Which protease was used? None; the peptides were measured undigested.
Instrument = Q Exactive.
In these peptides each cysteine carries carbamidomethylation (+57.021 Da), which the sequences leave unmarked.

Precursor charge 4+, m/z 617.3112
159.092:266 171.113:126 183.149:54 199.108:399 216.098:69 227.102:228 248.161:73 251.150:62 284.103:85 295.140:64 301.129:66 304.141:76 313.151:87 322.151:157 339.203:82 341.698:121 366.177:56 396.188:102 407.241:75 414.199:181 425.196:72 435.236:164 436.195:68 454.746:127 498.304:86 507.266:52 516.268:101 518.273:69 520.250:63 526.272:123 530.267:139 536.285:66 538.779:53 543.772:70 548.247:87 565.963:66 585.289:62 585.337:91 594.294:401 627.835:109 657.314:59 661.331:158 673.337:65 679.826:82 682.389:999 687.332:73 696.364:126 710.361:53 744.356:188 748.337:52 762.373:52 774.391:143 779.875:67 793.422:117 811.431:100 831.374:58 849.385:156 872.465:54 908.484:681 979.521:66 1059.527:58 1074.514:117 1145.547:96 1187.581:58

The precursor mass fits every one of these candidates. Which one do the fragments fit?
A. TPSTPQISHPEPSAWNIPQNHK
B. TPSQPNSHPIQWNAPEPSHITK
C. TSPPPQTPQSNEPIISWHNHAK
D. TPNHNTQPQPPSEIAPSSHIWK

Best fit: B

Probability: 98%
Ions assigned: 159.09 (Imm-W), 171.11 (a2), 199.11 (b2), 216.10 (int(SQ)), 227.10 (int(PE)), 248.16 (y2), 251.15 (int(HI)), 295.14 (int(PSQ-H2O)), 301.13 (int(WN)), 304.14 (int(SHP-H2O)), 313.15 (int(PSQ)), 322.15 (int(SHP)), 339.20 (int(PIQ)), 341.70 (y6^2), 396.19 (b4-H2O), 414.20 (b4), 425.20 (b8^2), 435.24 (int(SHPI)), 436.20 (int(PNSH)), 454.75 (y8^2), 498.30 (y4), 530.27 (b10^2), 536.29 (int(PSHIT)), 548.25 (int(PEPSH)), 585.29 (b11-H2O^2), 585.34 (y5), 594.29 (b11^2), 661.33 (int(PEPSHI)), 682.39 (y6), 687.33 (b12^2), 710.36 (int(PIQWNA)), 744.36 (b13^2), 779.88 (b14^2), 793.42 (y7-H2O), 811.43 (y7), 831.37 (b8-H2O), 849.39 (b8), 908.48 (y8), 979.52 (y9), 1059.53 (b10), 1187.58 (b11)